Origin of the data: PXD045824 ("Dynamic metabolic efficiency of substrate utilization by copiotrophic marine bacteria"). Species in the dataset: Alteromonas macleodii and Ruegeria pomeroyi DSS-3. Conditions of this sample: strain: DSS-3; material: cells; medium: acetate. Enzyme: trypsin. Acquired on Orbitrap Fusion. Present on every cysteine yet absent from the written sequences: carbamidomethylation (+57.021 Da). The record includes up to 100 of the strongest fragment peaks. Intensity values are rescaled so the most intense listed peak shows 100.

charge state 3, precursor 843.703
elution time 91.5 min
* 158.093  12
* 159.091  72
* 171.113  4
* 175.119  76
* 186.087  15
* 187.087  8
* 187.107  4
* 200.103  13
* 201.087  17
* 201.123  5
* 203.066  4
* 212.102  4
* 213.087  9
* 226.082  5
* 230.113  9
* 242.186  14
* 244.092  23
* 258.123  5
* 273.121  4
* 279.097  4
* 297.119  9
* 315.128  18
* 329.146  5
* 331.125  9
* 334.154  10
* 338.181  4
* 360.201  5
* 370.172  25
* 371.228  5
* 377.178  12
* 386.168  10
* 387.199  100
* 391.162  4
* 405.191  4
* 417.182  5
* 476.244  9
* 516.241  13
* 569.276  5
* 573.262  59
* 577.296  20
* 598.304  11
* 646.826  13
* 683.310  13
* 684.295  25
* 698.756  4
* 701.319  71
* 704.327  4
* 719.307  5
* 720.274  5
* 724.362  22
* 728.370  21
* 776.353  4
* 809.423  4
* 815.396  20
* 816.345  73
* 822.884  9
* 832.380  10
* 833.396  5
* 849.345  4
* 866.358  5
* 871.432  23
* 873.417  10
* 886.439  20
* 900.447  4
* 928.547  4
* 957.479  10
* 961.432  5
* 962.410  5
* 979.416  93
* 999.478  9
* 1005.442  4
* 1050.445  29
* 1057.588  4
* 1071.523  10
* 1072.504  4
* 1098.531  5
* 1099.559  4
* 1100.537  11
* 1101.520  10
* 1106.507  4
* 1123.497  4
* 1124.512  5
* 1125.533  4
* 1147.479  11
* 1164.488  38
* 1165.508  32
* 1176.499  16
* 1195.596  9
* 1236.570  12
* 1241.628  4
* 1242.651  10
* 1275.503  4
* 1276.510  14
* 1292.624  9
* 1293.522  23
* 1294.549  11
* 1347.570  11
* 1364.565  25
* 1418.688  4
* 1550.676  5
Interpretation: LKEMSDQFWAENAYDQGEPDR
Posterior probability: 99%
Source protein: Saccharopine dehydrogenase, putative (SPO3309, Q5LNA3) | Location: 271-291 | Species: Ruegeria pomeroyi
Peak labels: {"y1-NH3": 158.093, "immonium W": 159.091, "y1": 175.119, "int(NA)": 186.087, "int(AE)": 201.087, "int(SD)": 203.066, "int(PD)": 213.087, "b2": 242.186, "int(DQ)": 244.092, "int(WA)": 258.123, "y2-NH3": 273.121, "int(YD)": 279.097, "int(AEN-H2O)": 297.119, "int(AEN)": 315.128, "int(SDQ)": 331.125, "int(FW)": 334.154, "y3-NH3": 370.172, "b3": 371.228, "int(AENA)": 386.168, "y3": 387.199, "int(DQF)": 391.162, "int(FWA)": 405.191, "y4": 516.241, "y5": 573.262, "b11++": 683.310, "y6-NH3": 684.295, "y6": 701.319, "b6": 704.327, "y7": 816.345, "b7": 832.380, "y8": 979.416, "y9": 1050.445, "y10": 1164.488, "b10": 1236.570, "y11-NH3": 1276.510, "y11": 1293.522, "y12": 1364.565}